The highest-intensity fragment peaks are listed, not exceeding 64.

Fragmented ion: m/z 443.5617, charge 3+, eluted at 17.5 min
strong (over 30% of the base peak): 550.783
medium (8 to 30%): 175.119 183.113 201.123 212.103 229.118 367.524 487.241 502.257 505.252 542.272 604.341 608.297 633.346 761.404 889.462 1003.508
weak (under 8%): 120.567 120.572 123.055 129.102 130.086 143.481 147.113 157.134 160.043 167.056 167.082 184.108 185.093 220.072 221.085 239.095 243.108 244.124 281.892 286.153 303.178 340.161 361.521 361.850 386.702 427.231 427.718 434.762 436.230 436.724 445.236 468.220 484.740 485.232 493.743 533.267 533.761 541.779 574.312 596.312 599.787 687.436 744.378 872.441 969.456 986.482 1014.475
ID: IDPNQQKW(ox)QR
Est. probability: 0.90
Modified residues: oxidation on W8
Chemical formula: C57H89N19O18
Error: -0.0 ppm
Matched intensity: 73%
Backbone bonds with an ion: 9 of 9
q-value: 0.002
Neutral mass: 1327.663 Da
Residues the ladder does not order: none
Peak labels: [(550.783, "y8²⁺"), (201.123, "a2"), (367.524, "y8³⁺"), (608.297, "y9²⁺"), (229.118, "b2"), (542.272, "y8-NH3²⁺"), (502.257, "y7²⁺"), (505.252, "y3"), (889.462, "y6"), (175.119, "y1"), (487.241, "y3-H2O"), (212.103, "internal PN"), (761.404, "y5"), (633.346, "y4"), (1003.508, "y7"), (493.743, "y7-NH3²⁺"), (340.161, "internal PNQ"), (436.724, "y6-NH3²⁺"), (303.178, "y2"), (468.220, "internal PNQQ"), (986.482, "y7-NH3"), (872.441, "y6-NH3"), (596.312, "internal PNQQK"), (599.787, "y9-NH3²⁺"), (445.236, "y6²⁺"), (744.378, "y5-NH3"), (184.108, "internal PN-CO"), (243.108, "internal NQ"), (286.153, "y2-NH3")]

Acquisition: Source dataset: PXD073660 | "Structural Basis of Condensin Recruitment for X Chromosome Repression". Sample from Caenorhabditis elegans. Digested with trypsin. The instrument used was Orbitrap Ascend.